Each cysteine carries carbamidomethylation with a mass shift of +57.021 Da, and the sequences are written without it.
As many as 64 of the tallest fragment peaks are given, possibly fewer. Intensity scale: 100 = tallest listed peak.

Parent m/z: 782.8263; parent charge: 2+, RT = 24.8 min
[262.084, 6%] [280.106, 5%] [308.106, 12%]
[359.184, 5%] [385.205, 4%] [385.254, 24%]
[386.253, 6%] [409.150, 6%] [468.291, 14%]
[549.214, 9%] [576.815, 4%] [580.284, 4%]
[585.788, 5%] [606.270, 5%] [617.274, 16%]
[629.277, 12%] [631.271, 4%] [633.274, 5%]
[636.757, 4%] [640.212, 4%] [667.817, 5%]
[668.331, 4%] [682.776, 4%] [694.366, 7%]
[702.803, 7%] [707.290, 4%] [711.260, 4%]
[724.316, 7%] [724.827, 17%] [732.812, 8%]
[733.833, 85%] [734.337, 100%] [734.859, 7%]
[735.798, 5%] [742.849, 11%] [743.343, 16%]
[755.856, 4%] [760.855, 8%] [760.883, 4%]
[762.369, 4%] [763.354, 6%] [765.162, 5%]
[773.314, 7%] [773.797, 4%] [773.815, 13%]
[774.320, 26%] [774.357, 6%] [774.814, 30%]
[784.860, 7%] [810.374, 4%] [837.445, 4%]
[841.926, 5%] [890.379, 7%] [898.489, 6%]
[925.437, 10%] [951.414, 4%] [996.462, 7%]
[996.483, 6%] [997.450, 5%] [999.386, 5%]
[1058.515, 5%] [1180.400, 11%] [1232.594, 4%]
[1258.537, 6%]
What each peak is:
385.254 → y3+
694.366 → y5+
925.437 → y7+
996.462 → y8+
629.277 → y10++
702.803 → y11++
308.106 → b2+
409.150 → b3+
640.212 → b5+
711.260 → b6+
999.386 → b8+
1180.400 → b9+
468.291 → y4-H3PO4+
898.489 → y8-H3PO4+
1058.515 → y9-H3PO4+
580.284 → y10-H3PO4++
733.833 → p-H3PO4++
773.815 → p-H2O++
774.320 → p-NH3++
734.337 → p-H3PO4++ 13C
What it could be:
  CFTCAACKT[Phospho]PIR | almost certain, 99%
Modified residues: phosphorylation on T9 | Molecular formula: C61H102N19O21PS3 | Calculated monoisotopic mass: 1563.6397 Da | Explained intensity: 55% | Cleavages seen: 9 of 11 | Source protein: PDZ and LIM domain protein 7 (PDLIM7, Q9NR12) | Position in protein: 364-375 | Observed mass: 1563.638 Da | Cleavage: one end was not made by the enzyme | Order not shown by the fragments: P10-R12

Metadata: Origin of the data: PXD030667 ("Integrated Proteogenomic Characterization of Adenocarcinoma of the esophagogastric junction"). Organism of origin: Homo sapiens. The protease used was trypsin. Analysis was carried out on autoflex.